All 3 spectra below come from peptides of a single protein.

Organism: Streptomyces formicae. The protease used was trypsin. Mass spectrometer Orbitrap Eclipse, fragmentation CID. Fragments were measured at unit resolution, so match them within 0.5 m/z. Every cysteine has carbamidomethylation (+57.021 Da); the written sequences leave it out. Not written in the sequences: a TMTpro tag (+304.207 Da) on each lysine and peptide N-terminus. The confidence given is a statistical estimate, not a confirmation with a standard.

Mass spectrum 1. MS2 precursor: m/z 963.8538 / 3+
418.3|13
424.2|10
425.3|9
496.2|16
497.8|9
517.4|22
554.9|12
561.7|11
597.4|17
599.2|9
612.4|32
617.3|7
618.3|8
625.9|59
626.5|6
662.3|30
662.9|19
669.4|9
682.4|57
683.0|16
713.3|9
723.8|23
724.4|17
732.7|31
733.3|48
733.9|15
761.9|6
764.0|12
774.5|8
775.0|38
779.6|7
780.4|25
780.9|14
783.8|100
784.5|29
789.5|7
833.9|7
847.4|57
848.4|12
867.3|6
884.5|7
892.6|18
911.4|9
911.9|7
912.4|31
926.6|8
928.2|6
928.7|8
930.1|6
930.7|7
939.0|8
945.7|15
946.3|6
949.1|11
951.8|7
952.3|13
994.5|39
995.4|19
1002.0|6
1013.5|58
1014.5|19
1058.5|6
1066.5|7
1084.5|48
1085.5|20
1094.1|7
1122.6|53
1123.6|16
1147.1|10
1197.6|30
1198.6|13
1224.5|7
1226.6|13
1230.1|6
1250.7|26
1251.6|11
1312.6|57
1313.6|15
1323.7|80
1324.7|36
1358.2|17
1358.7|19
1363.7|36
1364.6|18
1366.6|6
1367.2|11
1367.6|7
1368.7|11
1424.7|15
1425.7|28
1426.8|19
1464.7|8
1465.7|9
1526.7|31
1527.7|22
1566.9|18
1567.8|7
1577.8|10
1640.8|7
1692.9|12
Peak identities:
- 425.3: y3
- 496.2: y4
- 597.4: y5
- 912.4: y7
- 1013.5: y8
- 1084.5: y9
- 1197.6: y10
- 1312.6: y11
- 1425.7: y12
- 713.3: y12++
- 1526.7: y13
- 764.0: y13++
- 884.5: y15++
- 418.3: b1
- 517.4: b2
- 618.3: b3
- 847.4: b5
- 994.5: b6
- 1122.6: b7
- 1250.7: b8
- 625.9: b8++
- 1363.7: b9
- 1464.7: b10
- 1577.8: b11
- 789.5: b11++
- 1692.9: b12
- 939.0: b14++
- 1147.1: b17++
- 1358.2: b21++
- 1066.5: y9-H2O
- 780.4: b11-H2O++
- 930.1: b14-H2O++
- 848.4: b5 13C
- 1014.5: y8 13C
- 1085.5: y9 13C
- 1123.6: b7 13C
- 1198.6: y10 13C
- 1251.6: b8 13C
- 1313.6: y11 13C
- 1364.6: b9 13C
- 1426.8: y12 13C
- 1527.7: y13 13C
Peptide: LVTNDFQQITLDLATEWTALHR (prob. 99%)

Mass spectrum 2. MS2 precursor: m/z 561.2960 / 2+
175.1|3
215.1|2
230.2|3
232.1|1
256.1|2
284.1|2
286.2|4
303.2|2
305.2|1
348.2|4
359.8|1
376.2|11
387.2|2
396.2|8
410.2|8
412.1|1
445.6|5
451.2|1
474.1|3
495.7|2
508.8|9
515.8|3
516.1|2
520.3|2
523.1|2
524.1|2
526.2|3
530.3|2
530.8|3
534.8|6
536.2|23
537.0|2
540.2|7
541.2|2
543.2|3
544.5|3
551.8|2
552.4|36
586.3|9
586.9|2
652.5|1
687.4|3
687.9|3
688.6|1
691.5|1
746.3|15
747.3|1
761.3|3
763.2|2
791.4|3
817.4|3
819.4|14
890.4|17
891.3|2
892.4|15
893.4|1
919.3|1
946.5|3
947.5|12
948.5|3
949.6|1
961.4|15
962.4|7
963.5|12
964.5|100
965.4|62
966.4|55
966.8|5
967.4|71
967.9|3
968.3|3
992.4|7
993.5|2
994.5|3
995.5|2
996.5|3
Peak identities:
- 175.1: y1
- 232.1: y2
- 303.2: y3
- 586.3: y5
- 746.3: y6
- 376.2: b1
- 536.2: b2
- 819.4: b4
- 890.4: b5
- 947.5: b6
- 215.1: y2-NH3
- 286.2: y3-NH3
- 348.2: a1
- 791.4: a4
- 552.4: prec-H2O++
- 537.0: b2 13C
- 747.3: y6 13C
- 891.3: b5 13C
- 948.5: b6 13C
Peptide: ACPWAGR (prob. 99%)

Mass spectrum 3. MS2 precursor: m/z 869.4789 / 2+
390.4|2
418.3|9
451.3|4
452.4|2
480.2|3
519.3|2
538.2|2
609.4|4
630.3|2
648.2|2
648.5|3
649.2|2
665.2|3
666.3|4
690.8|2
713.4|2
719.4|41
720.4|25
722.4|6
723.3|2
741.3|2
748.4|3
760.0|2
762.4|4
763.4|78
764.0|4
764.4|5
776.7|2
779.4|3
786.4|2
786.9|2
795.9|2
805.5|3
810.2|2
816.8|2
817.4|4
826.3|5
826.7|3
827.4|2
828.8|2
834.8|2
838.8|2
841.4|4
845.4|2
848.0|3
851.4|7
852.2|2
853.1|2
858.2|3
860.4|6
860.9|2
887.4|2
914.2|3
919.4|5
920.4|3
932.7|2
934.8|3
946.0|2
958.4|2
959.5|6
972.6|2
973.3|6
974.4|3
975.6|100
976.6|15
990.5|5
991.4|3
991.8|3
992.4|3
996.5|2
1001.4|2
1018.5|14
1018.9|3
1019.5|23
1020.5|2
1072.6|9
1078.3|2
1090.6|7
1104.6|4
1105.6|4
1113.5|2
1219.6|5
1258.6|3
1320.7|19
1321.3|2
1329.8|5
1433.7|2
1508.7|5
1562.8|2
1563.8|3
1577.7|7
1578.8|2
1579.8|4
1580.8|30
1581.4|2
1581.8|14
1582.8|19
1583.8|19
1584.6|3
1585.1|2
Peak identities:
- 480.2: y4
- 666.3: y5
- 779.4: y6
- 975.6: y8
- 1090.6: y9
- 1219.6: y10
- 1320.7: y11
- 418.3: b1
- 519.3: b2
- 763.4: b4
- 959.5: b6
- 1258.6: b8
- 1329.8: b9
- 1563.8: b11
- 762.4: y6-NH3
- 630.3: b3-H2O
- 1072.6: b7 or y9-H2O
- 976.6: y8 13C
Peptide: LTEDPVLWAYAR (prob. 99%)

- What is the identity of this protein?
  Glutathione S-transferase domain protein (KY5_7804c, A0A291QMN9).

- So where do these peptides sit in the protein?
  ACPWAGR (52-58), LVTNDFQQITLDLATEWTALHR (132-153), LTEDPVLWAYAR (253-264).

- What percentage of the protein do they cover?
  Coverage: 41 of 342 residues, 12%.